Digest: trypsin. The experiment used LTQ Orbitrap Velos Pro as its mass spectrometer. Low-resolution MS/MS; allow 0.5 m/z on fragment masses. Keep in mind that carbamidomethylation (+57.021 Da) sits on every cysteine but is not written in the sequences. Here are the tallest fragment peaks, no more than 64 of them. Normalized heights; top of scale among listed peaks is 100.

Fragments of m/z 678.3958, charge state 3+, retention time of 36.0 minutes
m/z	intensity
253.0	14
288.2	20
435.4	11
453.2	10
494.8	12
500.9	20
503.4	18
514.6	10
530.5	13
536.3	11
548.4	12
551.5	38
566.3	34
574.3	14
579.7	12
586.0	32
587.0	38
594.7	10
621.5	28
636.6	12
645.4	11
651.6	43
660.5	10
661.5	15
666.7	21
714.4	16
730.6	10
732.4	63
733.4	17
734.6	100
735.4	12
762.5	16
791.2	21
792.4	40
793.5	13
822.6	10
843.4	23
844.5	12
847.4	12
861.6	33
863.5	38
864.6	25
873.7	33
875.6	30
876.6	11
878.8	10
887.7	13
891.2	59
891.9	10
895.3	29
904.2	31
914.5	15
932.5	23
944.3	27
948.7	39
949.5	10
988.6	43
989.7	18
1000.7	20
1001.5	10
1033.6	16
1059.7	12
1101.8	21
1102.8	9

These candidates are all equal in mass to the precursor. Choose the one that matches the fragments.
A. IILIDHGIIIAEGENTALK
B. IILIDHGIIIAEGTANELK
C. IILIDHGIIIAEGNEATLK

Candidate B, IILIDHGIIIAEGTANELK. b and y ions matched: 20 for A, 23 for B and 20 for C.

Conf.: 0.99
Fragment ions: 732.4 is y7, 988.6 is b9, 651.6 is b12++, 551.5 is b10++, 587.0 is b11++, 861.6 is y8, 904.2 is y17++, 875.6 is b8, 944.3 is b18++, 932.5 is y9, 791.2 is y15++, 1101.8 is b10, 989.7 is b9 13C, 503.4 is y4, 714.4 is y7-H2O, 762.5 is b7, 574.3 is y5, 887.7 is b17++, 494.8 is b9++, 847.4 is y16++, 636.6 is y12++, 876.6 is b8 13C, 435.4 is b4-H2O, 730.6 is b14++, 1102.8 is b10 13C